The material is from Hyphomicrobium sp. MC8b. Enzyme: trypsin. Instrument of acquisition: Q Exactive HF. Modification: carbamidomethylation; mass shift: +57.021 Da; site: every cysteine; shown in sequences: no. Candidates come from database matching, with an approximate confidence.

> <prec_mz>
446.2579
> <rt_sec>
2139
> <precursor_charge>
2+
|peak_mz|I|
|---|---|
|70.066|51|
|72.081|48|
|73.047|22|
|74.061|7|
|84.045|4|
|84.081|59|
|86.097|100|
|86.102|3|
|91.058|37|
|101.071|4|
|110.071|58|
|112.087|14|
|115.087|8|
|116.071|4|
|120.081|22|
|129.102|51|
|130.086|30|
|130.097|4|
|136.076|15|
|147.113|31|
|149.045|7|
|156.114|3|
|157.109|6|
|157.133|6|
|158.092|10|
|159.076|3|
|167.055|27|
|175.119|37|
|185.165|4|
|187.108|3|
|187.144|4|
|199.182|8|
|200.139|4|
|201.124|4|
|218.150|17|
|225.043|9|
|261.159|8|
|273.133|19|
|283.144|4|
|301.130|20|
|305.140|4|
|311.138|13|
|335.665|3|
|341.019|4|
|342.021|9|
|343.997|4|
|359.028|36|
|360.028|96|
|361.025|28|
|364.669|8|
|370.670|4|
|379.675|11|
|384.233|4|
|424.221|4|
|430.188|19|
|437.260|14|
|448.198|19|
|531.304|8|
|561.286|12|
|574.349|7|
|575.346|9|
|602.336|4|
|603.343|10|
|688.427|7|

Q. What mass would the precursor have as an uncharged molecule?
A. It comes to 890.501 Da, via (m/z − 1.00728) × 2.

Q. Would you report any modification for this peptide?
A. Negative.

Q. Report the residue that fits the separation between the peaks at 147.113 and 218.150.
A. Observed difference: 71.037. Matching residue: alanine (A). Residue mass: 71.037.

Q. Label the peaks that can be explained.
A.
| m/z | ion |
|---|---|
| 147.113 | y1 |
| 218.150 | y2 |
| 301.130 | b2 |
| 448.198 | b3 |
| 561.286 | b4 |
| 129.102 | y1-H2O |
| 130.086 | y1-NH3 |
| 200.139 | y2-H2O |
| 201.124 | y2-NH3 |
| 430.188 | b3-H2O |
| 273.133 | a2 |
| 424.221 | internal YFL |
| 84.081 | Imm-K-NH3 |
| 86.097 | Imm-L/I |
| 110.071 | Imm-H |
| 120.081 | Imm-F |
| 136.076 | Imm-Y |

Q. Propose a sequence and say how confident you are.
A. HYFLIAK
Estimated probability: 0.90

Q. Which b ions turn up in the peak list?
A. b2, b3 and b4.